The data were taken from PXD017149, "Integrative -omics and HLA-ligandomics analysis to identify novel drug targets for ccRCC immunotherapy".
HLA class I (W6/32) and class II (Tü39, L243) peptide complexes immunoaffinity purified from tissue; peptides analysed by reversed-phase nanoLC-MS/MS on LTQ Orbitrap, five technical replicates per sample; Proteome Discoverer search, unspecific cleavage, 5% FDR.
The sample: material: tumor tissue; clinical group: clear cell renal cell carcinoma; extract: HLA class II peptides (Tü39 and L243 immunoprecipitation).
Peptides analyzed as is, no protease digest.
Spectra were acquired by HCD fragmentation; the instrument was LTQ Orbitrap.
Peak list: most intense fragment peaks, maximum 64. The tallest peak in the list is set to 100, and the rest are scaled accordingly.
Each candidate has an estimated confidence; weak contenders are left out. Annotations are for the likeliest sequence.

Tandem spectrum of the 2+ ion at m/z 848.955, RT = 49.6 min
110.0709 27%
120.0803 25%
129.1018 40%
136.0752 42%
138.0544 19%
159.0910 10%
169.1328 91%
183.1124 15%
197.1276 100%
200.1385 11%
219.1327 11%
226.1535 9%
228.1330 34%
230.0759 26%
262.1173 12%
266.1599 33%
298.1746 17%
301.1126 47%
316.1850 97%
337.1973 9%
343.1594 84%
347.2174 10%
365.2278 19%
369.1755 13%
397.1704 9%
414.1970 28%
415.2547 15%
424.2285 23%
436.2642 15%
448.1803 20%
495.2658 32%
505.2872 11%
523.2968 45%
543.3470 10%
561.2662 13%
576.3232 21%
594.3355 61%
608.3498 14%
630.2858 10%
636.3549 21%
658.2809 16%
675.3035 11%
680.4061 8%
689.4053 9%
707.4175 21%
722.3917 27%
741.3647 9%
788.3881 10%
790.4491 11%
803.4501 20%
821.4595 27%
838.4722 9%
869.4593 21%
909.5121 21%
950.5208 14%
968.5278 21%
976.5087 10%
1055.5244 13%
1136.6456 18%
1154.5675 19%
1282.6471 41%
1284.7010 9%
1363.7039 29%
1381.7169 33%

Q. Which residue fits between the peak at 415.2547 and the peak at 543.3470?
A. It works out to 128.0923, which fits lysine (K) (residue mass 128.0950).

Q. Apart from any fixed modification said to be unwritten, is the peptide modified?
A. None.

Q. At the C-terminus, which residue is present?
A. Threonine, written T.

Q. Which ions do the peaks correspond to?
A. y2 +VT 219.1327; y3 +P 316.1850; y4 +V 415.2547; y5 +K 543.3470; y6 +H 680.4061; y8 +SA 838.4722; y9 +A 909.5121; y11 +NL 1136.6456; b2 +IN 228.1330; b3 +D 343.1594; b4 +A 414.1970; b5 +F 561.2662; b6 +N 675.3035; b7 +L 788.3881; b12 1282.6471; b13 +V 1381.7169; y3-H2O 298.1746; b4-NH3 397.1704; b6-NH3 658.2809; b13-H2O 1363.7039; a2 200.1385; int NDA 301.1126; int AHK 337.1973; int HKV 365.2278; int SAHK 424.2285; int AHKV 436.2642; int NDAF 448.1803; imm(H) 110.0709; imm(F) 120.0803

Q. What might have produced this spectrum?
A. {"INDAFNLASAHKVPVT": "99%"}

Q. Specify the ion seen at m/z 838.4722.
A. m/z: 838.4722 | Ion: y8 | Description: the last 8 residues (SAHKVPVT), charge 1+

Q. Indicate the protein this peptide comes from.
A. Aminopeptidase N (ANPEP, P15144), residues 662 to 677.